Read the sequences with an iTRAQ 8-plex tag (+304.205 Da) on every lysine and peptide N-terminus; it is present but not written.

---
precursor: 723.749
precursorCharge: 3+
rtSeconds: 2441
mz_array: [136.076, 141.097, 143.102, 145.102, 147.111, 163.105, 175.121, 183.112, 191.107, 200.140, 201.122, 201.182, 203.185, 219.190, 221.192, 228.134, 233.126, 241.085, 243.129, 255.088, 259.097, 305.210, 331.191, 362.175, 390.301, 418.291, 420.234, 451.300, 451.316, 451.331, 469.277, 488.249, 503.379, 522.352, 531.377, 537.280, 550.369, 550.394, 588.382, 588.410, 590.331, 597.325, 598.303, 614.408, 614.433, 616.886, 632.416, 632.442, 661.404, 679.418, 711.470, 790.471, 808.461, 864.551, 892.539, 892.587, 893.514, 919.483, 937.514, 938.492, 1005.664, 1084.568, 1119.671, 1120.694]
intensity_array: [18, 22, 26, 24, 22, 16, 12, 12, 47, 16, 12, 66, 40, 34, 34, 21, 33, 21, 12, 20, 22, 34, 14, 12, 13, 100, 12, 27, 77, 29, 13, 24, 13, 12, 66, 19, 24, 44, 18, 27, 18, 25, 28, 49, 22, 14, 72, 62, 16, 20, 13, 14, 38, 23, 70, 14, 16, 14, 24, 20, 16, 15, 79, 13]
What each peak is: 451.316 -> y1+ +K, 550.394 -> y2+ +V, 679.418 -> y3+ +E, 808.461 -> y4+ +E, 937.514 -> y5+ +E, 418.291 -> b1+ +L, 531.377 -> b2+ +L, 632.416 -> b3+ +T, 892.539 -> b5+ +PY, 1119.671 -> b7+ +IN, 661.404 -> y3-H2O+, 790.471 -> y4-H2O+, 919.483 -> y5-H2O+, 614.408 -> b3-H2O+, 711.470 -> b4-H2O+, 390.301 -> a1+, 503.379 -> a2+, 488.249 -> internal PYIN, 136.076 -> imm. Y, 305.210 -> cleaved tag
Peptide matches: {"LLTPYINIEEEVK": "fairly confident"}
PTMs: only the fixed ones | Share of listed intensity explained: 44% | Bond coverage: 10 of 12 | Source protein: Adenine phosphoribosyltransferase (TEU_05370, A0A097QTL9) | Residues: 61-73 | Observed mass: 2168.225 Da | Stretches of unproven order: P4-Y5, I6-N7

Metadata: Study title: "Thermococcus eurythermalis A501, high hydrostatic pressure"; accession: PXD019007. The sample was taken from Thermococcus eurythermalis. Protease used: trypsin. Mass spectrometer used: TripleTOF 5600.